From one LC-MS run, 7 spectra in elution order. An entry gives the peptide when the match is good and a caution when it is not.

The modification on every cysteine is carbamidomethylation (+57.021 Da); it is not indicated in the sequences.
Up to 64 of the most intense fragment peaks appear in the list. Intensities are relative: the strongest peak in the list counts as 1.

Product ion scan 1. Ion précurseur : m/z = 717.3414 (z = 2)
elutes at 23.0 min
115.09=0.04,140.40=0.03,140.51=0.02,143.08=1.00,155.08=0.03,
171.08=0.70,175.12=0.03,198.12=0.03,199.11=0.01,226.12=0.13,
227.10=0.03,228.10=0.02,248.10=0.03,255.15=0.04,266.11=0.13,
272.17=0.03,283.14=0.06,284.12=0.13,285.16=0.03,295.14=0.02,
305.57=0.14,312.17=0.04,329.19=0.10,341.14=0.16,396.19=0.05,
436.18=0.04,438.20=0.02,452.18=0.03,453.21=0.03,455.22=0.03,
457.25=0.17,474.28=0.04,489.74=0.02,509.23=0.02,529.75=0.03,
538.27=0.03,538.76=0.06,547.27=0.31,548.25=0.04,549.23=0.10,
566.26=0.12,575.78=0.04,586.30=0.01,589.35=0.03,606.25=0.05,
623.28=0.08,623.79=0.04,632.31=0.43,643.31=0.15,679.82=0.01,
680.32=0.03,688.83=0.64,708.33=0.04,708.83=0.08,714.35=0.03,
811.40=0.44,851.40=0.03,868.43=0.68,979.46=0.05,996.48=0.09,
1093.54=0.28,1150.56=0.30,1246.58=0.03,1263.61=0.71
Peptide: GP(ox)P(ox)GPQGPAGEQGPR
Reliability: 0.90
Bonds covered: 14 of 14
Stretches of unproven order: none
Peak labels: a2 = 143.08 | int(GP) = 155.08 | b2 = 171.08 | y1 = 175.12 | int(PQ-CO) = 198.12 | int(P(ox)P(ox)-CO) = 199.11 | int(PQ) = 226.12 | int(P(ox)P(ox)) = 227.10 | y2-NH3 = 255.15 | b3-H2O = 266.11 | y2 = 272.17 | int(GPQ) = 283.14 | b3 = 284.12 | y3-NH3 = 312.17 | y3 = 329.19 | b4 = 341.14 | int(P(ox)GPQ) = 396.19 | b5 = 438.20 | int(P(ox)GPQG) = 453.21 | y4 = 457.25 | y10-H2O++ = 489.74 | int(P(ox)P(ox)GPQ) = 509.23 | y11-H2O++ = 538.27 | y11-NH3++ = 538.76 | y11++ = 547.27 | b6-H2O = 548.25 | b6-NH3 = 549.23 | b6 = 566.26 | y12++ = 575.78 | y5 = 586.30 | b7-NH3 = 606.25 | b7 = 623.28 | y13-NH3++ = 623.79 | y13++ = 632.31 | y6 = 643.31 | y14-H2O++ = 679.82 | y14-NH3++ = 680.32 | y14++ = 688.83 | prec-H2O++ = 708.33 | prec-NH3++ = 708.83 | y7 = 714.35 | y8 = 811.40 | y9-NH3 = 851.40 | y9 = 868.43 | y10-NH3 = 979.46 | y10 = 996.48 | y11 = 1093.54 | y12 = 1150.56 | y13-NH3 = 1246.58 | y13 = 1263.61

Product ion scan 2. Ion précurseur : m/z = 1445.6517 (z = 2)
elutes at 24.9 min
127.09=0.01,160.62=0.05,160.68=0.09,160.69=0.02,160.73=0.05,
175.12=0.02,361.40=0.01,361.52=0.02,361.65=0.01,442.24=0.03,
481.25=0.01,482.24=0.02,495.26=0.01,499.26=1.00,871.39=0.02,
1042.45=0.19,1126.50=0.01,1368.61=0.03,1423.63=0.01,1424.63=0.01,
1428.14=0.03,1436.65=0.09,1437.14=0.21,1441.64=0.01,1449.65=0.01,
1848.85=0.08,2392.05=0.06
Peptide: GPP(ox)GAVGSP(ox)GVNGAP(ox)GEAGRDGNP(ox)GSDGPP(ox)GR
Reliability: 0.35
Peak labels: a2 = 127.09 | y1 = 175.12 | y4 = 442.24 | y5-NH3 = 482.24 | b6 = 495.26 | y5 = 499.26 | y9 = 871.39 | y11 = 1042.45 | y24++ = 1126.50 | y30++ = 1368.61 | y15-H2O = 1423.63 | y15-H2O 13C = 1424.63 | prec-H2O++ = 1436.65 | prec-NH3++ = 1437.14 | y15 = 1441.64 | b17 = 1449.65 | b21 = 1848.85 | b27 = 2392.05

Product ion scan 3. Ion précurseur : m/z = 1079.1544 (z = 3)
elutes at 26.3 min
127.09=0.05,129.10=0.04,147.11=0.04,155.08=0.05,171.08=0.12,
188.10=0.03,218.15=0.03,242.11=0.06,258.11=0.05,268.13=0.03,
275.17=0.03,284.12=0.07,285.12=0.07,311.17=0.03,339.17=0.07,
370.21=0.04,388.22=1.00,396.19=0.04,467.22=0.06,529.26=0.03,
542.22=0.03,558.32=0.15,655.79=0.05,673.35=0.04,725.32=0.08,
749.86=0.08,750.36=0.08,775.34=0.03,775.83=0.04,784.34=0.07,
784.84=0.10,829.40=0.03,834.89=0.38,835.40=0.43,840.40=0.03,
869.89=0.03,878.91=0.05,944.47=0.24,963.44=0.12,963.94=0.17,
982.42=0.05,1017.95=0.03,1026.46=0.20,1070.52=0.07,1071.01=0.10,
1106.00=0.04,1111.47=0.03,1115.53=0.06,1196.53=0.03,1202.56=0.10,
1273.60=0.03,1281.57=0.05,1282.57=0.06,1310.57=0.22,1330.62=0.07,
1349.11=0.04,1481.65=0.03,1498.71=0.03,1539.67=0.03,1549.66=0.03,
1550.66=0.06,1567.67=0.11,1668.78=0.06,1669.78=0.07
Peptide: GPEGAQGSRGEP(ox)GNP(ox)GSP(ox)GPAGASGNP(ox)GTDGIP(ox)GAK
Reliability: 0.75
Peak labels: a2 = 127.09 | y1-H2O = 129.10 | y1 = 147.11 | b2 = 155.08 | int(P(ox)G) = 171.08 | y2 = 218.15 | int(P(ox)GA) = 242.11 | int(EGA) = 258.11 | int(P(ox)GP) = 268.13 | y3 = 275.17 | b3 = 284.12 | int(P(ox)GN) = 285.12 | int(P(ox)GPA) = 339.17 | y4-H2O = 370.21 | y4 = 388.22 | int(P(ox)GPAG) = 396.19 | int(P(ox)GPAGA) = 467.22 | int(P(ox)GNP(ox)GS) = 542.22 | y6 = 558.32 | b14++ = 655.79 | y7 = 673.35 | y17++ = 749.86 | y17++ 13C = 750.36 | b17-H2O++ = 775.34 | b17-NH3++ = 775.83 | b17++ = 784.34 | b17++ 13C = 784.84 | y19++ = 834.89 | y19++ 13C = 835.40 | b9 = 840.40 | y10 = 944.47 | y22++ = 963.44 | y22++ 13C = 963.94 | b11 = 1026.46 | y12 = 1115.53 | b13 = 1196.53 | y13 = 1202.56 | y14 = 1273.60 | a14 = 1282.57 | b14 = 1310.57 | y15 = 1330.62 | y17 = 1498.71 | a17 = 1539.67 | b17-H2O = 1549.66 | b17-NH3 = 1550.66 | b17 = 1567.67 | y19 = 1668.78 | y19 13C = 1669.78

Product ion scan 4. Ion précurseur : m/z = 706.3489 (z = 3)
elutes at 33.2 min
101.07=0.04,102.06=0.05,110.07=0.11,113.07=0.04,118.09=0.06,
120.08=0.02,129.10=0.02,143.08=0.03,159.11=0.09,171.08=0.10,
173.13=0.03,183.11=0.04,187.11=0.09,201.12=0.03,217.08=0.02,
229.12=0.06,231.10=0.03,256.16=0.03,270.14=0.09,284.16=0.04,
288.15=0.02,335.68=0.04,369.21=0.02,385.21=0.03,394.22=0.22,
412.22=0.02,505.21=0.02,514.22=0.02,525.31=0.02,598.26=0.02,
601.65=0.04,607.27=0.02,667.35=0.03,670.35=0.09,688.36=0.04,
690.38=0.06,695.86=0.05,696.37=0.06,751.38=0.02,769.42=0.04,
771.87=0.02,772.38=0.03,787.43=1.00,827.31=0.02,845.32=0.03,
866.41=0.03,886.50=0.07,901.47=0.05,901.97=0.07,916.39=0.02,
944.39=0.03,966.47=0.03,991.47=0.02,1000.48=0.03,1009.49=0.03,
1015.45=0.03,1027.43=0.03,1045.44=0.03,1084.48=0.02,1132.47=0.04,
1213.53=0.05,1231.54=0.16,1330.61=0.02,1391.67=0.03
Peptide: VSTVTTHSSDSEVPSRVTEV
Reliability: 0.90
Bonds covered: 8 of 19
Stretches of unproven order: V4-H7, S8-E12, S15-E19
Peak labels: immonium E = 102.06 | immonium H = 110.07 | y1 = 118.09 | a2 = 159.11 | int(TV-CO) = 173.13 | int(TV-H2O) = 183.11 | b2 = 187.11 | int(TV) = 201.12 | int(SE) = 217.08 | y2-H2O = 229.12 | int(TE) = 231.10 | b3-H2O = 270.14 | int(VPS) = 284.16 | b3 = 288.15 | b4-H2O = 369.21 | y7-H2O++ = 385.21 | y7++ = 394.22 | b12-H2O++ = 607.27 | int(PSRVTE) = 670.35 | y6 = 690.38 | y7-H2O = 769.42 | y7 = 787.43 | y8 = 886.50 | b19-H2O++ = 991.47 | b19++ = 1000.48 | y19++ = 1009.49 | b11-H2O = 1084.48 | b12-H2O = 1213.53 | b12 = 1231.54 | b13 = 1330.61 | y13 = 1391.67

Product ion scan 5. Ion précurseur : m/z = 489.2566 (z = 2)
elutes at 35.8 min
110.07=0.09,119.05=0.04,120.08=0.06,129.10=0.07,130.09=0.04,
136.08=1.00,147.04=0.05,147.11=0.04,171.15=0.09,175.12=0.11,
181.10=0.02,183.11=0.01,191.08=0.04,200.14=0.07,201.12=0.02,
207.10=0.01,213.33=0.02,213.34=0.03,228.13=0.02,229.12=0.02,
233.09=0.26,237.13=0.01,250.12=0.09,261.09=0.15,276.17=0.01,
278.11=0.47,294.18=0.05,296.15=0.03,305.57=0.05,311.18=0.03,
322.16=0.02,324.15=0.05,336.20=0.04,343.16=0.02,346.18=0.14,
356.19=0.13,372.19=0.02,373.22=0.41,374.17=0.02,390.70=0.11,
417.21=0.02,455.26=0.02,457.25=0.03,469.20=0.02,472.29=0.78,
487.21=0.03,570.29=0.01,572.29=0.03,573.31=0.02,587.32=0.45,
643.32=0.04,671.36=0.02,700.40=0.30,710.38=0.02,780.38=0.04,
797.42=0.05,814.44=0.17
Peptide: YNIDVPTR
Reliability: 0.99
Bonds covered: 7 of 7
Stretches of unproven order: none
Peak labels: immonium Y = 136.08 | y1 = 175.12 | int(ID-CO) = 201.12 | y4-NH3++ = 228.13 | int(ID) = 229.12 | a2 = 250.12 | b2-NH3 = 261.09 | y2 = 276.17 | b2 = 278.11 | int(NID) = 343.16 | y3-NH3 = 356.19 | y3 = 373.22 | b3-NH3 = 374.17 | y4-NH3 = 455.26 | y4 = 472.29 | y5-NH3 = 570.29 | y5 = 587.32 | y6 = 700.40 | y7-NH3 = 797.42 | y7 = 814.44

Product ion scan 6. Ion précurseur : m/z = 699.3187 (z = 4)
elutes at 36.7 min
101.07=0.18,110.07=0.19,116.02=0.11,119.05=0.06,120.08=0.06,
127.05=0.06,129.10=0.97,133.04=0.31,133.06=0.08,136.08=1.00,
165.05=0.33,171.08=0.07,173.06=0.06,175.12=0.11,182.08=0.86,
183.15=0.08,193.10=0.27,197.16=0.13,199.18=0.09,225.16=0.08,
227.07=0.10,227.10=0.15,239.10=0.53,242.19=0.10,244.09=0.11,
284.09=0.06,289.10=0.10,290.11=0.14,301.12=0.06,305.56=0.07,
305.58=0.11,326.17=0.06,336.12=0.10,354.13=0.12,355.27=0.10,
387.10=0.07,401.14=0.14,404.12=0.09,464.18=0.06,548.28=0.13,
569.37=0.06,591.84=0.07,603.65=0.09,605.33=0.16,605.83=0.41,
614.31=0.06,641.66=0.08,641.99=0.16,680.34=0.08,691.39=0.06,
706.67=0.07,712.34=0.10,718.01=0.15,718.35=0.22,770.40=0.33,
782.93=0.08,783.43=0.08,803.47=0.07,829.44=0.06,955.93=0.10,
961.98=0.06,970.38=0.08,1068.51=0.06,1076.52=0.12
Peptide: KLIVDAYHNKPIGDQDDNDCQDGY with an M+1 precursor
Reliability: 0.90
Bonds covered: 11 of 23
Stretches of unproven order: K1-L2, V4-D5, A6-Y7, H8-K10, P11-D14, Q15-D17, N18-D19, C20-Q21
Peak labels: immonium Q = 101.07 | immonium H = 110.07 | immonium C(cam) = 133.04 | immonium Y = 136.08 | y1 = 182.08 | b2-NH3 = 225.16 | y2 = 239.10 | b2 = 242.19 | int(GDQ) = 301.12 | y3-H2O = 336.12 | y3 = 354.13 | b3 = 355.27 | int(DCQ) = 404.12 | y4-H2O = 464.18 | b5 = 569.37 | b10++ = 591.84 | b17+++ = 641.66 | b17+++ 13C = 641.99 | b19+++ = 718.01 | b19+++ 13C = 718.35 | b14++ = 782.93 | b14++ 13C = 783.43 | b7 = 803.47 | b17++ = 961.98 | b19++ = 1076.52

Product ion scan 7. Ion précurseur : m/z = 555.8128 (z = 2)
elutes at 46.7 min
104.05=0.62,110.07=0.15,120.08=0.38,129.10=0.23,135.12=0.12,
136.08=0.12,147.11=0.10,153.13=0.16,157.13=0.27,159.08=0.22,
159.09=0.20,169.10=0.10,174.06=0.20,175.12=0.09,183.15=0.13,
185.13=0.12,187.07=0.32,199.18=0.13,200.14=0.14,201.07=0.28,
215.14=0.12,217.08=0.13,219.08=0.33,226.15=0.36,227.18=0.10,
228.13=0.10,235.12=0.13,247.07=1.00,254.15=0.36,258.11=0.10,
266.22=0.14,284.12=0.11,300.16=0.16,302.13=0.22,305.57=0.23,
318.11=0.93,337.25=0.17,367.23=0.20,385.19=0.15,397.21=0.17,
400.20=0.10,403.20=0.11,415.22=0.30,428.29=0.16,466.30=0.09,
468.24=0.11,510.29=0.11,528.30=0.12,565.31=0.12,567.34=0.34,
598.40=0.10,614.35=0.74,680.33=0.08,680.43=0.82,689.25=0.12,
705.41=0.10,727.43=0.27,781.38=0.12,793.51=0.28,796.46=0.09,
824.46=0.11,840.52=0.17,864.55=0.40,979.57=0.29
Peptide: MDAILTEAIK(+6)
Reliability: 0.99
Bonds covered: 9 of 9
Stretches of unproven order: none
Peak labels: immonium M = 104.05 | y1-H2O = 135.12 | y1 = 153.13 | a2 = 219.08 | b2 = 247.07 | y2 = 266.22 | int(TEA-H2O) = 284.12 | int(DAI) = 300.16 | int(TEA) = 302.13 | b3 = 318.11 | y3 = 337.25 | int(LTEA) = 415.22 | y4 = 466.30 | y5 = 567.34 | y6 = 680.43 | y7 = 793.51 | y8 = 864.55 | y9 = 979.57

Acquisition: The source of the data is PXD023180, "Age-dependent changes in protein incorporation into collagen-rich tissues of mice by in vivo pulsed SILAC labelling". The sample was obtained from Mus musculus. Recorded for this sample: treatment: pulsed SILAC heavy lysine diet. Protease used: trypsin. Tandem mass spectra were obtained by HCD.